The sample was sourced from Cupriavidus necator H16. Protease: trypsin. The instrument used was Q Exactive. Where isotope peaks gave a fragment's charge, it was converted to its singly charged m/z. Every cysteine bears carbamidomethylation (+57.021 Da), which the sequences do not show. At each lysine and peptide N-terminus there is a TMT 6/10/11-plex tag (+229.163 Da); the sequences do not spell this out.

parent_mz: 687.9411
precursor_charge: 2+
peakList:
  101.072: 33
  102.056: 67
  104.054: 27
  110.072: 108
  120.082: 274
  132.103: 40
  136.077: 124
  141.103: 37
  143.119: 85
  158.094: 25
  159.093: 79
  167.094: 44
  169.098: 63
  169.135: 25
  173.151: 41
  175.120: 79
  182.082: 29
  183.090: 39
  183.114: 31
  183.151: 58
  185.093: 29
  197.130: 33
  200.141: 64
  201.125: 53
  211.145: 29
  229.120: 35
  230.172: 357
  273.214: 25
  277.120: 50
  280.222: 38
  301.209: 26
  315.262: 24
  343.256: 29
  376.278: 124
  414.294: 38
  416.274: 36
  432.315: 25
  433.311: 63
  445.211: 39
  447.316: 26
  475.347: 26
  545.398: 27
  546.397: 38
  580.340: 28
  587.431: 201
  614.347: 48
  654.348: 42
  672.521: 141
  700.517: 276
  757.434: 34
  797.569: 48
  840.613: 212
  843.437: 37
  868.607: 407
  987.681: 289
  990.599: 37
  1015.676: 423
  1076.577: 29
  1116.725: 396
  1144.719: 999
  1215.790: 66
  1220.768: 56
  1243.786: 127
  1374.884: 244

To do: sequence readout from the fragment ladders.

The precursor sits at m/z 687.9411 with charge 2+, so the neutral mass is 1373.868 Da.

b ions: N-terminus first, starting mass one proton (1.007):
b1 587.431: +586.424 = K(+229.16) with the terminal +229.16
b2 700.517: +113.086 = L/I
b3 797.569: +97.052 = P
b4 868.607: +71.038 = A
b5 1015.676: +147.069 = F
b6 1144.719: +129.043 = E
b7 1243.786: +99.067 = V
Remaining mass between the last b ion and MH+ - H2O: 113.08 = L/I

Assigned peptide KLPAFEVL, theoretical mass 1373.869 Da. Note that the steps do not separate L from I.

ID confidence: 0.99
Interpreted peaks:
132.103,y1
587.431,b1
700.517,b2
797.569,b3
868.607,b4
1015.676,b5
1144.719,b6
1243.786,b7
672.521,a2
840.613,a4
987.681,a5
1116.725,a6
1215.790,a7
1374.884,parent
141.103,int. PA-CO
169.098,int. PA
183.151,int. LP-CO
201.125,int. EV-CO
211.145,int. LP
229.120,int. EV
277.120,int. FE
445.211,int. PAFE
102.056,imm E
120.082,imm F
230.172,cleaved tag